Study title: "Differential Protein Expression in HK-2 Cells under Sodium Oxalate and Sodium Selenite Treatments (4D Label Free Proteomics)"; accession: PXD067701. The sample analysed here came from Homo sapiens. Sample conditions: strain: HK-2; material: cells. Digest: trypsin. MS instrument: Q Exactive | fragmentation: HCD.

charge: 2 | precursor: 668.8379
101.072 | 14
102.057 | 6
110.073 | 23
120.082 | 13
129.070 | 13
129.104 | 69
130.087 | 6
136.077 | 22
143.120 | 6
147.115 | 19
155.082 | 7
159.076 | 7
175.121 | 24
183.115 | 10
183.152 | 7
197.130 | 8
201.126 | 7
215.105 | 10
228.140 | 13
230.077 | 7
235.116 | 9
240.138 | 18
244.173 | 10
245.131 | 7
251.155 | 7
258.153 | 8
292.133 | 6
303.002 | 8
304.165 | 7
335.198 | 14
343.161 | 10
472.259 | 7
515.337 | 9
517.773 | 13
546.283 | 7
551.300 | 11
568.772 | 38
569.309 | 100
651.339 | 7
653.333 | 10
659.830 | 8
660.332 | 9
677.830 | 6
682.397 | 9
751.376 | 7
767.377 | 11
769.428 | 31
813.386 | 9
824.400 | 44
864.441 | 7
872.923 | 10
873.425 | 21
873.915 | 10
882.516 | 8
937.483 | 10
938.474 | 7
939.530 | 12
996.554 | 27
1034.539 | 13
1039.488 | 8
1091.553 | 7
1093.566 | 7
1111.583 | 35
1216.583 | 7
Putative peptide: TGSGPLGNSYVER (secure, 99%)
Chemical formula: C56H89N17O21 | Error: +14.5 ppm | Intensity explained: 22% | Source protein: Death domain-associated protein 6 (DAXX, Q9UER7) | Position in protein: 639-651 | Measured neutral mass: 1335.661 Da | Peptide ends: one end was not made by the enzyme
Identified fragments: 102.057 imm E | 136.077 imm Y | 159.076 b2 | 175.121 y1 | 304.165 y2 | 517.773 y9^2+ | 546.283 y10^2+ | 653.333 y5 | 659.830 precursor-H2O^2+ | 660.332 precursor-H2O^2+ iso1 | 767.377 y6 | 824.400 y7 | 937.483 y8 | 1034.539 y9 | 1091.553 y10